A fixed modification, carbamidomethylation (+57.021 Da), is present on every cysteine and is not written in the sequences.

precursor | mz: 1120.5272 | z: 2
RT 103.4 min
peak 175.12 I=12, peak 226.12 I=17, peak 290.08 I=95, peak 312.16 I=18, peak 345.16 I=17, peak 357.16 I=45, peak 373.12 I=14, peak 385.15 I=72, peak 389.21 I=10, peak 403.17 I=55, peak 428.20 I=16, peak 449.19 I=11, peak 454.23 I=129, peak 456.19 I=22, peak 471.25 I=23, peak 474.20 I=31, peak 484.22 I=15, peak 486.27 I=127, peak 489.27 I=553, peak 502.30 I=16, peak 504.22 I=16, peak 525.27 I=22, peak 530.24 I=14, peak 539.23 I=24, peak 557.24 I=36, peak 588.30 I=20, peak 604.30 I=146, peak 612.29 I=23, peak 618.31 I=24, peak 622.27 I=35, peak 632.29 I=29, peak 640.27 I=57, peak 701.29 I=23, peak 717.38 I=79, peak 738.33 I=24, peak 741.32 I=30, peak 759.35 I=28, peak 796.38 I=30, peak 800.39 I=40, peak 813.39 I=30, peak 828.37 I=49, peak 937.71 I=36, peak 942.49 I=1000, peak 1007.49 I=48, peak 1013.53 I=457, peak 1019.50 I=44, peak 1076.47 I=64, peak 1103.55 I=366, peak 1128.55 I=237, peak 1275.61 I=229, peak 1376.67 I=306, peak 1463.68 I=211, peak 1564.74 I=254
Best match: ECIATTTSTFDAPQLDPSSAK
Assignment confidence: 0.99
Mods: only the fixed ones; Formula: C94H150N24O37S; Calculated mass: 2239.0314 Da; Intensity explained: 71%; Protein match: TPR domain-containing protein (BN1205_072750, B9QAT9); Observed mass: 2239.040 Da; Residues the ladder does not order: E1-C2, T7-S8, P13-Q14, P17-K21
Fragment ions:
226.12: int(PQ)
290.08: b2
345.16: int(CIA)
385.15: b3-H2O
403.17: b3
454.23: int(PQLD)
456.19: b4-H2O
471.25: y5-H2O
474.20: b4
489.27: y5
557.24: b5-H2O
604.30: y6
717.38: y7
942.49: y9
1013.53: y10
1128.55: y11
1275.61: y12
1376.67: y13
1564.74: y15

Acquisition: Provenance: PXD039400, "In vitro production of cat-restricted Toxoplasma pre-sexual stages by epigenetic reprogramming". The study's record names Homo sapiens and Toxoplasma gondii RH. Conditions of this sample: strain: RH AP2XII-1 mAID / AP2XI-2 mAID; material: infected human foreskin fibroblast cells; genotype: AP2XII-1 and AP2XI-2 conditional double knockdown (auxin-inducible degron); treatment: indole-3-acetic acid (AP2 depletion); time: 48 h; medium: DMEM with 10% fetal bovine serum. Peptides were produced with trypsin as the protease. Which instrument? Q Exactive HF.